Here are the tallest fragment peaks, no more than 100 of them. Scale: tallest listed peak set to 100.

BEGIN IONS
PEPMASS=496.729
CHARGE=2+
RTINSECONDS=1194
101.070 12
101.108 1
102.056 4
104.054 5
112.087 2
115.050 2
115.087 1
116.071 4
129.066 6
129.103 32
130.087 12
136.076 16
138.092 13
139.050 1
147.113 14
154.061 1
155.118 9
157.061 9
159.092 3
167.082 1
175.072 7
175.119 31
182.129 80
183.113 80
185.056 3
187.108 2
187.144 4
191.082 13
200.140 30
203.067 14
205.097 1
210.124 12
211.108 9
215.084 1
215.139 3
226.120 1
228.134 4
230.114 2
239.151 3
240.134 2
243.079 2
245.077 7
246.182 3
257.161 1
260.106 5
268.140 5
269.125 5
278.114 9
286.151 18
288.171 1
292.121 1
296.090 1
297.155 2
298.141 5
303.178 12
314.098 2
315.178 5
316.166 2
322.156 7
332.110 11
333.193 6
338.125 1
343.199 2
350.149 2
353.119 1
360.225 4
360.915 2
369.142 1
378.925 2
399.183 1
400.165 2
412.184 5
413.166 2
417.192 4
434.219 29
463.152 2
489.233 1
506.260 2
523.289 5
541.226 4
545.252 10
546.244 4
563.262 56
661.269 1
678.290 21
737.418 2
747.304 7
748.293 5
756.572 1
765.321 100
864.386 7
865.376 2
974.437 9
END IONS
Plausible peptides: {"QVSDEMQR": 0.99}
Calculated monoisotopic mass: 991.4393 Da | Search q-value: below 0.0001 | Observed mass: 991.443 Da | Order not shown by the fragments: none
Fragment matches: 101.07 a1; 102.06 Imm-E; 104.05 Imm-M; 112.09 Imm-R-NH3; 175.07 internal-SD-CO; 175.12 y1; 185.06 internal-SD-H2O; 187.11 internal-VS; 200.14 a2; 203.07 internal-SD; 210.12 b2-H2O; 211.11 b2-NH3; 228.13 b2; 245.08 internal-DE; 260.11 internal-MQ; 286.15 y2-NH3; 297.16 b3-H2O; 298.14 b3-NH3; 303.18 y2; 314.10 internal-SDE-H2O; 332.11 internal-SDE; 412.18 b4-H2O; 413.17 b4-NH3; 417.19 y3-NH3; 434.22 y3; 463.15 internal-SDEM; 541.23 b5-H2O; 545.25 y4-H2O; 563.26 y4; 678.29 y5; 747.30 y6-H2O; 748.29 y6-NH3; 765.32 y6; 864.39 y7

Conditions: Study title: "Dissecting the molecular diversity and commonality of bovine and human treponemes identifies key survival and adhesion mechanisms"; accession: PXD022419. Conditions of this sample: material: cell pellet. Enzymatic digestion was performed using trypsin. Acquired on Q Exactive.